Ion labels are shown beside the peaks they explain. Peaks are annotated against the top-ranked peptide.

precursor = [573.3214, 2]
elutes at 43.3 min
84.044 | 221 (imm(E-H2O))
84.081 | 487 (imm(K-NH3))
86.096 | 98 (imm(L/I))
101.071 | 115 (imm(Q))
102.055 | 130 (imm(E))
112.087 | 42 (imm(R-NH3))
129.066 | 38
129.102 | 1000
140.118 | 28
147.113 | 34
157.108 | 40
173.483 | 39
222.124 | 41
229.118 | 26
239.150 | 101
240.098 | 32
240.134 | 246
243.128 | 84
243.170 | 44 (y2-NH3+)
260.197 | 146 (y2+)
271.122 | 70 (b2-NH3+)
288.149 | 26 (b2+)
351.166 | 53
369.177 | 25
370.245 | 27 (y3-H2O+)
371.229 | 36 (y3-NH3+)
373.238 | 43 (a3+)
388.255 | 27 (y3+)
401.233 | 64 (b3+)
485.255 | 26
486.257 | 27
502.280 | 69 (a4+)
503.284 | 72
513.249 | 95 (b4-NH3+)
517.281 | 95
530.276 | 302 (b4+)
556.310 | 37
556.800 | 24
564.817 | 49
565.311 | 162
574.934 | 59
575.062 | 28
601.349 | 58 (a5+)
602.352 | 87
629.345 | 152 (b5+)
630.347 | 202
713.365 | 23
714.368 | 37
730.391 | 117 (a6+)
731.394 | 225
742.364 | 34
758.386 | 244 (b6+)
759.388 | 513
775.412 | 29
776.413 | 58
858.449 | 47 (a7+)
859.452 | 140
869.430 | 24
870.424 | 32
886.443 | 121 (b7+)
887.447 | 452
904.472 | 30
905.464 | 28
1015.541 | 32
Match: RMIEVEQKL - firm, 99%
Modifications: none
Molecular formula: C49H88N14O15S
Error: +0.7 ppm
Share of listed intensity explained: 39%
Cleavages seen: 6 of 8
Source protein: Ninein (NIN, Q8N4C6)
Neutral mass: 1144.628 Da

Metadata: Species: Homo sapiens. Experimental condition: run type: fraction series; strain: SK-N-MC expressing HLA-A*02:01; material: cells; health: Ewing sarcoma; treatment: interferon gamma; dose: 100 IU/mL; time: 24 h; extract: HLA class I peptides (bb7.2 immunoprecipitation); fraction: 7. Measurement was carried out with no protease digestion. Spectra were recorded on Orbitrap Fusion using HCD fragmentation.